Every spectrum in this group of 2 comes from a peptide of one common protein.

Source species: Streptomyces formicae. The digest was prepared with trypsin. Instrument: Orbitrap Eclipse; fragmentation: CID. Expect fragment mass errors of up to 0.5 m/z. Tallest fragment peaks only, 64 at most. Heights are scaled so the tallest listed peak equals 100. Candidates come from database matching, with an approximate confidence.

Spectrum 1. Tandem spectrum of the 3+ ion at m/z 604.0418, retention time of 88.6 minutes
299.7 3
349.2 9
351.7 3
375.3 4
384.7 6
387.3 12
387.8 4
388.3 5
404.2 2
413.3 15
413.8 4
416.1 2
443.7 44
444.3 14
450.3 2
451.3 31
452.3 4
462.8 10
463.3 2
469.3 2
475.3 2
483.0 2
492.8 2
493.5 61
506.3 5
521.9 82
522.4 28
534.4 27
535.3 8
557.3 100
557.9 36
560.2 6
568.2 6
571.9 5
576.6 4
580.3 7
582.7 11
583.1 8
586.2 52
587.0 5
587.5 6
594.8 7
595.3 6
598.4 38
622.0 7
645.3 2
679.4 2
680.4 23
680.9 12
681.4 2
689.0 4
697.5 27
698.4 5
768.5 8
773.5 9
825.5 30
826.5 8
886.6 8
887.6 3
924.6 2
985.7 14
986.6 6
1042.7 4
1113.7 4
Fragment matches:
557.3	b10(2+)
521.9	b9(2+)
493.5	b8(2+)
443.7	b7(2+)
598.4	y2
451.3	y1
825.5	y5
697.5	y3
413.3	y5(2+)
985.7	b8
387.3	b6(2+)
680.9	b12(2+)
462.8	y6(2+)
773.5	b6
349.2	y3(2+)
768.5	y4
886.6	b7
826.5	y5 M+1
384.7	y4(2+)
986.6	b8 M+1
698.4	y3 M+1
452.3	y1 M+1
1113.7	b10
1042.7	b9
299.7	y2(2+)
887.6	b7 M+1
924.6	y6
404.2	b1
475.3	b2
Candidate: [TMTpro]-VAAVGALVGAVM[Oxidation]K[TMTpro] - firm, 99%

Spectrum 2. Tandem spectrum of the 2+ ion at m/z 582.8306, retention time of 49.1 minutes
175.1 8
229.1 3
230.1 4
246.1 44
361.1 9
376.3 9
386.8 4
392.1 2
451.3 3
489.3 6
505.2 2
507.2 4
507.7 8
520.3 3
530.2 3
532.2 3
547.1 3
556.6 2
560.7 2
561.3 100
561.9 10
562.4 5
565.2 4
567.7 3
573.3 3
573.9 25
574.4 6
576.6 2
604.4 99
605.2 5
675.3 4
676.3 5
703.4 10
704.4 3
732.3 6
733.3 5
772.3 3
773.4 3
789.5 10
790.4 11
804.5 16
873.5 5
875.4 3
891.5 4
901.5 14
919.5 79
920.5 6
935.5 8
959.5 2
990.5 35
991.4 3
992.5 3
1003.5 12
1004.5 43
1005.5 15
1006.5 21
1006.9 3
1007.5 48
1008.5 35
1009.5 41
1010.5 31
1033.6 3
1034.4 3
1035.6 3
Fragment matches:
561.3	y5
604.4	b3
919.5	b6
246.1	y2
990.5	b7
573.9	precursor-18(2+)
901.5	b6-18
790.4	b5
703.4	b4
789.5	y7
376.3	b1
175.1	y1
920.5	b6 M+1
489.3	b2
605.2	b3 M+1
676.3	y6
891.5	a6
229.1	y2-17
991.4	b7 M+1
704.4	b4 M+1
Candidate: [TMTpro]-ALDVSEAR - firm, 99%

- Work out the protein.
  Aspartyl/glutamyl-tRNA(Asn/Gln) amidotransferase subunit B (gatB, A0A291QGN3).

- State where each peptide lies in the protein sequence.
  ALDVSEAR (204-211), VAAVGALVGAVMK (468-480).

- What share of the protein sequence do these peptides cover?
  21 out of 504 residues (4%).